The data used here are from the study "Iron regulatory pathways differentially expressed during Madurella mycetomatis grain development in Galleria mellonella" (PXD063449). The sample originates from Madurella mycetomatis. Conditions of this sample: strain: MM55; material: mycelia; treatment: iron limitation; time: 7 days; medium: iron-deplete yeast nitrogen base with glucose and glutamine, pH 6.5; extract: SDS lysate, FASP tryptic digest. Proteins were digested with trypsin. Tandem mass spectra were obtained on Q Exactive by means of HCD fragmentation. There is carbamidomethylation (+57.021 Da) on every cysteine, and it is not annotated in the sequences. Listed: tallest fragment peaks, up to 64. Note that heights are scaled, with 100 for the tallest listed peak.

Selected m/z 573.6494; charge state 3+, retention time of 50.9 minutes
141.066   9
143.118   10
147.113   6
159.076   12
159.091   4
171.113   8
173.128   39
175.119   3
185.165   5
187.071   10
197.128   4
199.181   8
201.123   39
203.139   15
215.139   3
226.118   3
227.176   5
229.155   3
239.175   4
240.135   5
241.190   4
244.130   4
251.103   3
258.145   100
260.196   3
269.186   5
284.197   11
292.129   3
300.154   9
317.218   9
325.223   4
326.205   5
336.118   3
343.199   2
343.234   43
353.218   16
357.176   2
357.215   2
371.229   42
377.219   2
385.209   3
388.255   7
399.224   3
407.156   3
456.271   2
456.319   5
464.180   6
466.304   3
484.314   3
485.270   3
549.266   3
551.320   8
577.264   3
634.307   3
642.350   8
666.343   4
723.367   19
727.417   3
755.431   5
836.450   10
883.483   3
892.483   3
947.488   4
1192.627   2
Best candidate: GELVKDIQLGDYAGIK - almost certain, 99%
Mods: none; Formula: C77H127N19O25; Calculated monoisotopic mass: 1717.9251 Da; Intensity explained: 32%; Backbone bonds with an ion: 14 of 15; Protein match: alcohol dehydrogenase (MMYC01_200737, A0A175WGF1); Precursor neutral mass: 1717.926 Da
Assigned peaks:
y1	147.113
a2	159.076
b2	187.071
y2	260.196
internal-YAG	292.129
b3	300.154
y3	317.218
internal-GDY	336.118
internal-VKD	343.199
internal-DIQ	357.176
internal-KDI	357.215
y4-17	371.229
y4	388.255
b4	399.224
internal-GDYA	407.156
internal-KDIQ	485.270
y5	551.320
b6	642.350
y6	666.343
y7	723.367
b7	755.431
y8	836.450
b8	883.483
y9-17	947.488
y11	1192.627